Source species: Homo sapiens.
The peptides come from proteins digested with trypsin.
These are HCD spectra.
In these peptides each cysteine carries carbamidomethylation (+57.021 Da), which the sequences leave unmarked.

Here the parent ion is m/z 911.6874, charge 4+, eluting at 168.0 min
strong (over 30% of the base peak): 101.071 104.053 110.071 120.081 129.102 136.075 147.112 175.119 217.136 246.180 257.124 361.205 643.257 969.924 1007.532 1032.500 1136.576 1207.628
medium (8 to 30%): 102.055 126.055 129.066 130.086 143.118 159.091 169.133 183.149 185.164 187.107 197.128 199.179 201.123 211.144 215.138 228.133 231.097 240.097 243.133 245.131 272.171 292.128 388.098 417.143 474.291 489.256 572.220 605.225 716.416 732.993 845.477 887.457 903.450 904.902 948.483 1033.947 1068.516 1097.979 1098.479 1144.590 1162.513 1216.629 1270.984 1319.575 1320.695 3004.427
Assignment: MLDAKEQEMTEMRDVMQQQLAEYQELLDVK via the M+1 peak
Conf.: 85%
PTMs: none; Chemical formula: C153H252N40O54S4; Calculated mass: 3641.7085 Da; Matched intensity: 48%; Bond coverage: 13 of 29; Species: Homo sapiens; Order not shown by the fragments: M1-L2, D3-M16, Y23-Q24, E25-L26
What each peak is:
- 101.071: Imm-Q
- 102.055: Imm-E
- 104.053: Imm-M
- 129.102: y1-18
- 130.086: y1-17
- 136.075: Imm-Y
- 147.112: y1
- 217.136: a2
- 245.131: b2
- 246.180: y2
- 361.205: y3
- 474.291: y4
- 716.416: y6
- 969.924: b16(2+)
- 1007.532: y8
- 1033.947: b17(2+)
- 1097.979: b18(2+)
- 1098.479: b18(2+) 13C
- 1136.576: y9
- 1207.628: y10
- 1320.695: y11